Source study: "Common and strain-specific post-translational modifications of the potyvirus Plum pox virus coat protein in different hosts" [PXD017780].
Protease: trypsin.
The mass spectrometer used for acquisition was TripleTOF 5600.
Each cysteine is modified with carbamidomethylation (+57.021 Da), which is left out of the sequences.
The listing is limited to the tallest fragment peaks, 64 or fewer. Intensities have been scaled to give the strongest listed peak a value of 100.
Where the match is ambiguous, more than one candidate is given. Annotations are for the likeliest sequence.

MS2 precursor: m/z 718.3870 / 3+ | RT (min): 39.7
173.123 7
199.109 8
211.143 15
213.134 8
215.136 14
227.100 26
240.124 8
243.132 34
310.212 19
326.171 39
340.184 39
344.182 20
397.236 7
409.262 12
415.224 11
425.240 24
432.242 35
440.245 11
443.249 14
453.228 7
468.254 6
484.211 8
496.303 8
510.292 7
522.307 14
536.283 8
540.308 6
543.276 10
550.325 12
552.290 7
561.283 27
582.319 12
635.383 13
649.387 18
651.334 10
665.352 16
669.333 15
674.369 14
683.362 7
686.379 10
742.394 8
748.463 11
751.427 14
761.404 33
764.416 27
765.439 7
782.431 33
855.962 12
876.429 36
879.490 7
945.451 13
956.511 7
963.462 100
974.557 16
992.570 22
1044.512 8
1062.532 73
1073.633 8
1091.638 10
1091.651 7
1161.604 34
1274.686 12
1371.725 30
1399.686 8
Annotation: 432.242 = y4, 561.283 = y5 +E, 674.369 = y6 +I, 761.404 = y7 +S, 876.429 = y8 +D, 963.462 = y9 +S, 1062.532 = y10 +V, 1161.604 = y11 +V, 1274.686 = y12 +L, 1371.725 = y13 +P, 686.379 = y13^2, 855.962 = y16^2 +PEL, 243.132 = b2 +IE, 344.182 = b3 +T, 443.249 = b4 +V, 540.308 = b5 +P, 669.333 = b6 +E, 782.431 = b7 +L, 879.490 = b8 +P, 992.570 = b9 +L, 1091.638 = b10 +V, 415.224 = y4-NH3, 543.276 = y5-H2O, 945.451 = y9-H2O, 1044.512 = y10-H2O, 326.171 = b3-H2O, 425.240 = b4-H2O, 651.334 = b6-H2O, 764.416 = b7-H2O, 974.557 = b9-H2O, 1073.633 = b10-H2O, 215.136 = a2, 211.143 = int(LP), 310.212 = int(PLV), 340.184 = int(PEL), 550.325 = int(PELPL)
Peptide call: IETVPELPLVVSDSIEGVEK
Posterior probability: 0.99
Theoretical neutral mass: 2152.1515 Da | Backbone bonds with an ion: 15 of 19 | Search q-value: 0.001 | Neutral mass: 2152.139 Da | Order not shown by the fragments: I1-E2, G17-K20